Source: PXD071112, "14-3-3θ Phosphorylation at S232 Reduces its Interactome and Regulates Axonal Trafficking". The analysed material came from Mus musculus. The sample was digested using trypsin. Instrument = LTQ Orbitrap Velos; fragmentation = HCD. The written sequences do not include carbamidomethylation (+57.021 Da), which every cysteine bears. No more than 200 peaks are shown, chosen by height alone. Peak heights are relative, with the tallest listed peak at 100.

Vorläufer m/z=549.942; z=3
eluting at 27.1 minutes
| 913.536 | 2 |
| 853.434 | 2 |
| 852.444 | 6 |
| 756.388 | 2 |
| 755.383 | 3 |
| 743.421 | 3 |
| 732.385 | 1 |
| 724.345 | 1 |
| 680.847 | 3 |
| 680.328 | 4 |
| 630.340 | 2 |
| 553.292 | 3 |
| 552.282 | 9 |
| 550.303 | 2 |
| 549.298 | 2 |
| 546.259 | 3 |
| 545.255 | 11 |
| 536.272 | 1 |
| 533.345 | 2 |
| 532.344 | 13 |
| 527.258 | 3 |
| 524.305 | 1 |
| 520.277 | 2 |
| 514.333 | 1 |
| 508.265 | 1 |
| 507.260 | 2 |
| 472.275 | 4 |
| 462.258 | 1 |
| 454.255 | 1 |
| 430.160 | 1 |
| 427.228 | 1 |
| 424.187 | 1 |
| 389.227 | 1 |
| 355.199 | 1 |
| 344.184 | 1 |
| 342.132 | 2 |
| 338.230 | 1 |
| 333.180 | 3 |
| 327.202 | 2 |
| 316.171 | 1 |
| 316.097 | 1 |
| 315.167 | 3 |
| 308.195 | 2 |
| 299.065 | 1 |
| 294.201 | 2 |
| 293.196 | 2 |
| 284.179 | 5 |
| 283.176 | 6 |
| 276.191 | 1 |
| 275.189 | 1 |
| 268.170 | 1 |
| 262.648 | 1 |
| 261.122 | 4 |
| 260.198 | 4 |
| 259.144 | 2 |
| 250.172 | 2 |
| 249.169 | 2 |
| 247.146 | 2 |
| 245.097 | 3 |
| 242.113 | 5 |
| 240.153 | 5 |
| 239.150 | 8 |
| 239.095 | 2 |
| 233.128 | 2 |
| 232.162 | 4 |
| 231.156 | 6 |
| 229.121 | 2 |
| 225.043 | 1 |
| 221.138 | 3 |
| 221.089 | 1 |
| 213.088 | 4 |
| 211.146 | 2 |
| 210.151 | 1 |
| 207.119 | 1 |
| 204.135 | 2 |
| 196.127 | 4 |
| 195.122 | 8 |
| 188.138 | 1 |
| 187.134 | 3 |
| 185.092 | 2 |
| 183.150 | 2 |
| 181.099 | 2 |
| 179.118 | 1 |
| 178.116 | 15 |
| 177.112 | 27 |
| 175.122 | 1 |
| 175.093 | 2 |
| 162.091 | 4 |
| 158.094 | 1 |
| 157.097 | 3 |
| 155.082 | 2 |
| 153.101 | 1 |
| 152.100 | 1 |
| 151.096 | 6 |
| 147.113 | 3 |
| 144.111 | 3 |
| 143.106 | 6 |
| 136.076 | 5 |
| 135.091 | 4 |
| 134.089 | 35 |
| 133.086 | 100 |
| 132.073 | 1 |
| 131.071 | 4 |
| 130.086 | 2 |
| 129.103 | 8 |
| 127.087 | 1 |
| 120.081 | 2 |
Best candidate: KYPYPM[Oxidation]PPLPDEGK 0.90
Modifications: oxidation on M6; Elemental formula: C77H114N16O22S; Monoisotopic mass: 1646.8014 Da; Matched intensity: 15%; Source protein: Disintegrin and metalloproteinase domain-containing protein 22 (Adam22, Q9R1V6); Residues: 877-890; Taxon: Mus musculus; Precursor neutral mass: 1646.804 Da; Residues the ladder does not order: K1-P3, P5-M6, P8-L9, P10-D11
Peak labels:
545.255  y5
552.282  b4
129.103  y1-H2O
852.444  y8
136.076  imm Y
333.180  y3
755.383  y7
527.258  y5-H2O
147.113  y1
315.167  y3-H2O
546.259  y5+i
553.292  b4+i
204.135  y2
853.434  y8+i
130.086  y1-NH3
756.388  y7+i
389.227  b3
316.171  y3-H2O+i